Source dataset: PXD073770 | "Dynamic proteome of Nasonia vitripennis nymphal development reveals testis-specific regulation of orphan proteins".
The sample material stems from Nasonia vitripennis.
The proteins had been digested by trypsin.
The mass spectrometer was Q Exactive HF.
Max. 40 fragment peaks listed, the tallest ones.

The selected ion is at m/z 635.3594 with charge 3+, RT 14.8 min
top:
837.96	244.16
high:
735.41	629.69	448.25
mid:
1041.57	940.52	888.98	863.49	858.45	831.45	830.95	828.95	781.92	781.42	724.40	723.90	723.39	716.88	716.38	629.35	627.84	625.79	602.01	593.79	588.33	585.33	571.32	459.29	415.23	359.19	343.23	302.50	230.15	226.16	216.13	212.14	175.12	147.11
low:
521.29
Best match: TKLDRPTTQKFESKPK
How sure: 99%
Elemental formula: C84H142N24O26 | Calculated mass: 1903.0527 Da | Precursor mass error: +1.9 ppm | Backbone bonds with an ion: 9 of 15 | Precursor neutral mass: 1903.056 Da | Order not fixed by the main ion series: T1-K2, R5-Q9, S13-K14
What each peak is: y1+ = 147.11; y2+ = 244.16; y4+ = 459.29; y5+ = 588.33; y6+ = 735.41; y7+ = 863.49; y12++ = 723.90; y13++ = 781.42; y14++ = 837.96; b2+ = 230.15; b3+ = 343.23; b9+ = 1041.57; b9++ = 521.29; b10++ = 585.33; b12++ = 723.39; b14++ = 830.95; y2-H2O+ = 226.16; y14-H2O++ = 828.95; b2-H2O+ = 212.14; b8-H2O++ = 448.25; prec-H2O+++ = 629.35; prec-NH3+++ = 629.69; int(SK) = 216.13; y12++ M+1 = 724.40; y13++ M+1 = 781.92; b14++ M+1 = 831.45